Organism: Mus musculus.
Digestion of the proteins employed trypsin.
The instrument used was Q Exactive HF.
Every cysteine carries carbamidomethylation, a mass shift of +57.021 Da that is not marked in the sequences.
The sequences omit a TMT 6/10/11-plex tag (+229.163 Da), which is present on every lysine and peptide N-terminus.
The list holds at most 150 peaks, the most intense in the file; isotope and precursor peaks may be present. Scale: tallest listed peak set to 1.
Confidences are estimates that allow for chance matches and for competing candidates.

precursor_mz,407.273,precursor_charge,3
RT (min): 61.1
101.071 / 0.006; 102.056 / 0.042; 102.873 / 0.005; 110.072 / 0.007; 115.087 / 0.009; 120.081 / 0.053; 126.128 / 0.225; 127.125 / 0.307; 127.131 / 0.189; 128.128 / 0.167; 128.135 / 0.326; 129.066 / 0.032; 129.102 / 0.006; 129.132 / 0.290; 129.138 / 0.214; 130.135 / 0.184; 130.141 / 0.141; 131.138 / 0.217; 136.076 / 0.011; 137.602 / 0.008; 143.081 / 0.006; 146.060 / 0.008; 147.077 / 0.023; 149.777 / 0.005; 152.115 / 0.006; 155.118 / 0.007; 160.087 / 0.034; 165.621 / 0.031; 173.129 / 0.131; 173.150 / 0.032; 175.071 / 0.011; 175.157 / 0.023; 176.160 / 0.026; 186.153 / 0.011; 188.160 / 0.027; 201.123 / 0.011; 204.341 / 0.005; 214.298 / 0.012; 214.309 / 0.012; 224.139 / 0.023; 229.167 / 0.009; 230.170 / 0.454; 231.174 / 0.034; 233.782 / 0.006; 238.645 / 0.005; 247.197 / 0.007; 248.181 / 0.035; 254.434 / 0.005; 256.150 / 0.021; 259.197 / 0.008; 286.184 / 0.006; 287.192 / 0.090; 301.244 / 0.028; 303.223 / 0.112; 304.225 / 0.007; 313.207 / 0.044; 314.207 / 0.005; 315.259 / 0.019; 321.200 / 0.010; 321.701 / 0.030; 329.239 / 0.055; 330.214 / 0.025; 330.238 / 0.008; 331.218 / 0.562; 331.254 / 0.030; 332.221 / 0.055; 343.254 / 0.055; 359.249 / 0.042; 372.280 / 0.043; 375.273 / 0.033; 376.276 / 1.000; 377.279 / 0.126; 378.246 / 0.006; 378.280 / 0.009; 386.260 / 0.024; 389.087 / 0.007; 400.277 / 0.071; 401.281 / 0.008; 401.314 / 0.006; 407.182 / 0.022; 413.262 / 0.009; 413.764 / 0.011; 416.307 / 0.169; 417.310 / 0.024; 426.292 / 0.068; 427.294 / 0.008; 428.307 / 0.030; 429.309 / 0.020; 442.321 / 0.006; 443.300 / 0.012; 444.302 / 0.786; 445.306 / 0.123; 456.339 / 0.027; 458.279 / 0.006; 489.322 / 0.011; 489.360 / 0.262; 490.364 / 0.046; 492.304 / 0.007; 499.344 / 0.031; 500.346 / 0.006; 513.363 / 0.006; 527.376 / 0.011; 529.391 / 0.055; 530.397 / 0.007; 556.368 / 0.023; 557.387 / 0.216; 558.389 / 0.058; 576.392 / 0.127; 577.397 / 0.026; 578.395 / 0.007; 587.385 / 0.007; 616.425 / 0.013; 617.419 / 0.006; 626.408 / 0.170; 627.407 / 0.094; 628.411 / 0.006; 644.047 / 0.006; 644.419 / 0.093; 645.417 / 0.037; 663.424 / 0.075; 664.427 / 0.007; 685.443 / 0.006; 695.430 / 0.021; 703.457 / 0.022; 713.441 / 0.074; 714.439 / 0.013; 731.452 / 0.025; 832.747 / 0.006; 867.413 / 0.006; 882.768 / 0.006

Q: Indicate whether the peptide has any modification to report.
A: No modification to report.

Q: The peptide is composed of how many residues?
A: It has 7 residues.

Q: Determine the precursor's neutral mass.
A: Evaluating 3 × (m/z − 1.00728) gives 1218.797 Da.

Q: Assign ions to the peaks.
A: y1 at 376.28 | y2 at 489.36 | y3 at 576.39 | y4 at 663.42 | b1 at 331.22 | b2 at 444.30 | b3 at 557.39 | b4 at 644.42 | b5 at 731.45 | y1-NH3 at 359.25 | y4-H2O at 645.42 | b2-H2O at 426.29 | b4-H2O at 626.41 | b5-H2O at 713.44 | a1 at 303.22 | a2 at 416.31 | a3 at 529.39 | a4 at 616.43 | a5 at 703.46 | int SS-CO at 147.08 | int LS-CO at 173.13 | int SS at 175.07 | int LS at 201.12 | int LLS at 314.21 | cleaved tag at 230.17 | reporter at 126.13 | reporter at 127.13 | reporter at 127.13 | reporter at 128.13 | reporter at 128.14 | reporter at 129.13 | reporter at 129.14 | reporter at 130.14 | reporter at 130.14 | reporter at 131.14 | cleaved tag iso1 at 231.17 | a1 iso1 at 304.23 | b1 iso1 at 332.22 | y1 iso1 at 377.28 | y1 iso2 at 378.28 | a2 iso1 at 417.31 | b2-H2O iso1 at 427.29 | b2 iso1 at 445.31 | y2 iso1 at 490.36 | a3 iso1 at 530.40 | b3 iso1 at 558.39 | y3 iso1 at 577.40 | y3 iso2 at 578.40 | b4-H2O iso1 at 627.41 | b4-H2O iso2 at 628.41 | y4 iso1 at 664.43 | b5-H2O iso1 at 714.44

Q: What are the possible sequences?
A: TLLSSLK
Confidence: 0.98

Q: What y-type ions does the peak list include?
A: y1, y2, y3 and y4.

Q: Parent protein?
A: Titin (Ttn, A2ASS6), residues 16743 to 16749 (shared; other genes: 1).

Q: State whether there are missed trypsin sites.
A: Missed cleavages: none.